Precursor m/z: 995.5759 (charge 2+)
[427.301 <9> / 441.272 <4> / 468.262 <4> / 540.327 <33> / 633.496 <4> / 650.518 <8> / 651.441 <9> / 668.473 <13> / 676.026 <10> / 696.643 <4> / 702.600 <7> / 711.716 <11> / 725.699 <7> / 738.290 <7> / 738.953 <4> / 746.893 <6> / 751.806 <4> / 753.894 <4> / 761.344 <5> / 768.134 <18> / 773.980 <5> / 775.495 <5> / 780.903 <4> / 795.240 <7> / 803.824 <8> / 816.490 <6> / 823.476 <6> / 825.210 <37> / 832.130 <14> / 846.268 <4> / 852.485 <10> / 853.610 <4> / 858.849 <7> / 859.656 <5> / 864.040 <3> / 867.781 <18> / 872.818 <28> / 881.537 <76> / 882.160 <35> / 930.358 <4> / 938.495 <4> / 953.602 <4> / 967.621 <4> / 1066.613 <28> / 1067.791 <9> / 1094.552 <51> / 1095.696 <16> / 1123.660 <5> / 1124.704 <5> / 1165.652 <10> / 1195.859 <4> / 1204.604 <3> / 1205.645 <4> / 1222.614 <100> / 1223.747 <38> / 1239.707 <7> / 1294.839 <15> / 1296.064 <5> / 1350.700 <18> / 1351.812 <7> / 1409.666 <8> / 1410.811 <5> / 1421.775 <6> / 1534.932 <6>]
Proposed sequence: VGPVDEVRELQKAIGAVPL
ID confidence: highly likely
PTMs: none
Elemental formula: C89H152N24O27
Error: +5.7 ppm
Bonds covered: 6 of 18
Source protein: Cathepsin D (CTSD, P07339)
Location: 302-320
Neutral mass: 1989.137 Da
Identified fragments:
441.272 → internal-LQKA
468.262 → b5
823.476 → b16-17(2+)
852.485 → b8
1094.552 → b10
1204.604 → b11-18
1205.645 → b11-17
1222.614 → b11
1350.700 → b12
1421.775 → b13

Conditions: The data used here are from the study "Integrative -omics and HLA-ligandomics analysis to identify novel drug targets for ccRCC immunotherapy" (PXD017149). Sample from Homo sapiens. The sample: material: tumor tissue; clinical group: clear cell renal cell carcinoma; extract: HLA class II peptides (Tü39 and L243 immunoprecipitation). These peptides were analyzed without prior protease digestion. Acquired on LTQ Orbitrap with CID.